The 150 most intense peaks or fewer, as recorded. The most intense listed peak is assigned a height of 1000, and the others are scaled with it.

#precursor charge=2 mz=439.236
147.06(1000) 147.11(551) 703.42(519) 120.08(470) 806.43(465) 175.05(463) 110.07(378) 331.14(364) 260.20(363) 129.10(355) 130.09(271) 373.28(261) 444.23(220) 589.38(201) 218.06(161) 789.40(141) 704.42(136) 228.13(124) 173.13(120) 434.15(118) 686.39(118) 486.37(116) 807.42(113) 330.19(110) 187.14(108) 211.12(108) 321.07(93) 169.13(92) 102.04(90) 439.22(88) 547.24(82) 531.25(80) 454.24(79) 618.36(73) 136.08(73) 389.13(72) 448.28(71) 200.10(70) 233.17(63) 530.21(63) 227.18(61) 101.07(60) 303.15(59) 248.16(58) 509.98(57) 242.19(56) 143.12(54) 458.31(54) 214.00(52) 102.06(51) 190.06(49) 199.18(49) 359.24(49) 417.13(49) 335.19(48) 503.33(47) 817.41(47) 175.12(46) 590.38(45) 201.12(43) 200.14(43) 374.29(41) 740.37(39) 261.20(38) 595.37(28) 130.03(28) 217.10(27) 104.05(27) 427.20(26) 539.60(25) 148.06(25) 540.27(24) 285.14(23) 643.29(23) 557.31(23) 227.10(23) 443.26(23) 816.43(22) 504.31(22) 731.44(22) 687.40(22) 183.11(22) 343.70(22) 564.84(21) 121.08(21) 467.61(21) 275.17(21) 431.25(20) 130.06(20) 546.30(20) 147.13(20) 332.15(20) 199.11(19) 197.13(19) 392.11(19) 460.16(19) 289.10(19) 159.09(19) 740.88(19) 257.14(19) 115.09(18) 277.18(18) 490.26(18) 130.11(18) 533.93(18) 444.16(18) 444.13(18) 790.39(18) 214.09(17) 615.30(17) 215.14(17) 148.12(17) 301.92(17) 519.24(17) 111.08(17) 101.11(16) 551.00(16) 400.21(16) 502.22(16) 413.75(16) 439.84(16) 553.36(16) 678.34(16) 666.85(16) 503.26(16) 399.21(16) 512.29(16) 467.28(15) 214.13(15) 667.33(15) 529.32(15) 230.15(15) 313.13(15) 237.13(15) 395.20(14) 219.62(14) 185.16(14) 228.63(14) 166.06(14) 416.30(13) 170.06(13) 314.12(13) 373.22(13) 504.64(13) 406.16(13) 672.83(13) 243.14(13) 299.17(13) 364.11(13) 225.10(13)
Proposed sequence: ACNCLLLK
Confidence: very strong, 99%
Formula: C37H68N10O10S2
Monoisotopic mass: 876.4561 Da
Observed mass: 876.457 Da
Peak identities:
y1: 147.11
y2: 260.20
y3: 373.28
y4: 486.37
y5: 589.38
y6: 703.42
y7: 806.43
b2: 175.05
b3: 289.10
b4: 392.11
y1-18: 129.10
y1-17: 130.09
y2-18: 242.19
y6-17: 686.39
y6-17^2: 343.70
y7-17: 789.40
y7-17^2: 395.20
a2: 147.06
a4: 364.11
internal CN-28: 190.06
internal LL-28: 199.18
internal CL: 217.10
internal CN: 218.06
internal LL: 227.18
internal CNC: 321.07
internal CLL: 330.19
internal NCL: 331.14
internal CNCL: 434.15
internal NCLL: 444.23
imm K: 101.11
a2 isotope: 148.06
y1 isotope: 148.12
y2 isotope: 261.20
internal NCL isotope: 332.15
y3 isotope: 374.29
y5 isotope: 590.38
y6-17 isotope: 687.40
y6 isotope: 704.42

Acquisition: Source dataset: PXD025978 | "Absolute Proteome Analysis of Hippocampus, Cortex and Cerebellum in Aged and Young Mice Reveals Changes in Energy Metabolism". Organism of origin: Mus musculus. Sample details: strain: C57BL/10J; extract: SDS lysate, MED FASP LysC and trypsin digest. Cleavage enzyme: trypsin. Fragmentation was carried out by HCD, with Q Exactive HF as the instrument.